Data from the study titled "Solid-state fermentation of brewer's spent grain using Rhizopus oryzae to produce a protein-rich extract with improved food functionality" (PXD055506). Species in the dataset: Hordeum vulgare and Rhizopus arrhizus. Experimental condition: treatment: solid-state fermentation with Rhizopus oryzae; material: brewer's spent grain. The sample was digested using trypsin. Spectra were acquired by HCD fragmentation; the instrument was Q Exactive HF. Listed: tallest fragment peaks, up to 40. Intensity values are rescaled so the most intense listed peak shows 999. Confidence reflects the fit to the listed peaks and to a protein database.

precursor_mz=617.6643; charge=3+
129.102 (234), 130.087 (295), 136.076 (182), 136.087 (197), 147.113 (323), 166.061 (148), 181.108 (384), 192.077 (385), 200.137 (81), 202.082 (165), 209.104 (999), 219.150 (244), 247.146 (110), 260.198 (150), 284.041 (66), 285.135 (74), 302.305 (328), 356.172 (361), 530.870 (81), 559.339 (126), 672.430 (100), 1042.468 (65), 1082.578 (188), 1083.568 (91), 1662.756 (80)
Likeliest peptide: AHFVSNIDGTHIAEVLK 90%
PTMs: none
Calculated monoisotopic mass: 1849.9686 Da
Matched intensity: 66%
Precursor neutral mass: 1849.971 Da
Residues whose order the peaks leave open: A1-H2, V4-I7, D8-H11, I12-V15
Marked peaks:
129.102 234 y1-H2O
130.087 295 y1-NH3
136.076 182 ?
136.087 197 ?
147.113 323 y1
166.061 148 ?
181.108 384 a2
192.077 385 ?
200.137 81 ?
202.082 165 int(SN)
209.104 999 b2
219.150 244 int(FV-CO)
247.146 110 int(FV)
260.198 150 y2
284.041 66 ?
285.135 74 int(HF)
302.305 328 ?
356.172 361 b3
530.870 81 ?
559.339 126 ?
672.430 100 y6
1042.468 65 ?
1082.578 188 y10
1083.568 91 ?
1662.756 80 ?